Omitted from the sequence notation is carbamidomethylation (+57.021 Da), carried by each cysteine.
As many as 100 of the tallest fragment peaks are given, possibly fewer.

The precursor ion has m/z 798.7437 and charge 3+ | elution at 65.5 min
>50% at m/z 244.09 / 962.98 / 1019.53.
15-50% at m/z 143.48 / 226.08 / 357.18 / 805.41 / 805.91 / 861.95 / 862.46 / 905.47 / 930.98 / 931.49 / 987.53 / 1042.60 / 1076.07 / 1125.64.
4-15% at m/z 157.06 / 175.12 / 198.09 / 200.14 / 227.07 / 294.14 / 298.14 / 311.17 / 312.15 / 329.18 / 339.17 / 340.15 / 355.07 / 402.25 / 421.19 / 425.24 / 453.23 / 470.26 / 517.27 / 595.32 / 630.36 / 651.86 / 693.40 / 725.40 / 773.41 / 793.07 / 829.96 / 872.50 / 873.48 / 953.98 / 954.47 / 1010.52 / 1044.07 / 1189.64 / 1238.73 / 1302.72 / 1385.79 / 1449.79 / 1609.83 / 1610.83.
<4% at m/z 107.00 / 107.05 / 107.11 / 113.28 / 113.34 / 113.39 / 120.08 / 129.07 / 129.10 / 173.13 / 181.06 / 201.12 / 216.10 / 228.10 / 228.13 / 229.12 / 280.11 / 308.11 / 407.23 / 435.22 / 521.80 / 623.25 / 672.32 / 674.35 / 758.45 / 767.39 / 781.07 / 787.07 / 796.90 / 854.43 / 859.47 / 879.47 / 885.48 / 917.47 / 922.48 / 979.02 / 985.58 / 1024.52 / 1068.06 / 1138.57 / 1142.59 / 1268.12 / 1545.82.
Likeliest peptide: (+42.01)-SNILDSICFIM(+15.99)GINKLDNIR (55%); alternatively other (45%)
Precursor neutral mass: 2393.209 Da
Peak identities: y17(2+) = 1019.53, y16(2+) = 962.98, b2 = 244.09, y13(2+) M+1 = 805.91, y15(2+) = 905.47, y13(2+) = 805.41, b2-H2O = 226.08, b3 = 357.18, y18(2+) = 1076.07, y16-CH4SO(2+) M+1 = 931.49, y17-CH4SO(2+) = 987.53, y9 = 1042.60, y14(2+) M+1 = 862.46, y16-CH4SO(2+) = 930.98, y10-CH4SO = 1125.64, y14(2+) = 861.95, y15-CH4SO(2+) = 873.48, y13-CH4SO(2+) = 773.41, b3-H2O = 339.17, y10 = 1189.64, y7 = 872.50, y3 = 402.25, y12(2+) = 725.40, a3 = 329.18, y16-NH3(2+) = 954.47, y10(2+) = 595.32, b2-NH3 = 227.07, y1 = 175.12, y17-H2O(2+) = 1010.52, b4 = 470.26, y11 = 1302.72, y5 = 630.36, y4 = 517.27, y11(2+) = 651.86, y18-CH4SO(2+) = 1044.07, y14-CH4SO(2+) = 829.96, y13 M+1 = 1610.83, y12 = 1449.79, internal NI-CO = 200.14, y13 = 1609.83, p-NH3(3+) = 793.07, y16-H2O(2+) = 953.98, b4-NH3 = 453.23, y12-CH4SO = 1385.79, y12-CH4SO(2+) = 693.40, b3-NH3 = 340.15, internal ICF = 421.19, internal NI = 228.13, y6 = 758.45, y13-NH3(2+) = 796.90, internal CF = 308.11, y9(2+) = 521.80, F immonium = 120.08, y13-CH4SO = 1545.82, a2 = 216.10, internal LD = 229.12, y8 = 985.58, internal SI = 201.12, b7-H2O = 767.39, internal SI-CO = 173.13, internal CF-CO = 280.11, b6 = 672.32

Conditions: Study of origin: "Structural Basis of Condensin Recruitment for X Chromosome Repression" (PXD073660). The sample material stems from Caenorhabditis elegans. Sample conditions: treatment: BS3 cross-linking; dose: 0.5 mM BS3; extract: in-gel trypsin digest of cross-linked bands. Protease used: trypsin. For these measurements the instrument was Orbitrap Ascend.